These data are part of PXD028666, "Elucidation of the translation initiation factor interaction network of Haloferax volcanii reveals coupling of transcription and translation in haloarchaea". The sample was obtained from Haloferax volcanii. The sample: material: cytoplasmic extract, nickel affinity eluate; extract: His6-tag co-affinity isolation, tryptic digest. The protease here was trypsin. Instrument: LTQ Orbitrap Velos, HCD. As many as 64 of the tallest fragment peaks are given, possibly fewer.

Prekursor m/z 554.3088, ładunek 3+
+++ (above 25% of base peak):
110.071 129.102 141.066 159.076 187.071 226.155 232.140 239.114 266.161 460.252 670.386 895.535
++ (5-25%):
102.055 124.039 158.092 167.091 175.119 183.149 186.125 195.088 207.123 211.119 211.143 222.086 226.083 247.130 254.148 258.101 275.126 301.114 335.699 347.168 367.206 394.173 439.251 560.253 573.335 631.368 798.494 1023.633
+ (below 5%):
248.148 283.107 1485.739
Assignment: GENVTHKPKPILDGR
Confidence: very strong
Mods: none
Calculated mass: 1659.9057 Da
Share of listed intensity explained: 78%
Backbone bonds with an ion: 11 of 14
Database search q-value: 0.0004
Source protein: FAD synthase (ribL, D4GVJ2)
Position in protein: 38-52
Order not fixed by the main ion series: G1-E2, T5-H6, P8-K9
Ions assigned: 175.119 (y1); 232.140 (y2); 347.168 (y3); 460.252 (y4); 573.335 (y5); 670.386 (y6); 335.699 (y6++); 895.535 (y8); 1023.633 (y9); 631.368 (y11++); 187.071 (b2); 301.114 (b3); 158.092 (y1-NH3); 283.107 (b3-H2O); 159.076 (a2); 183.149 (internal PI-CO); 211.119 (internal TH-CO); 211.143 (internal PI); 226.155 (internal KP); 239.114 (internal TH); 266.161 (internal HK); 367.206 (internal THK); 102.055 (E immonium); 110.071 (H immonium)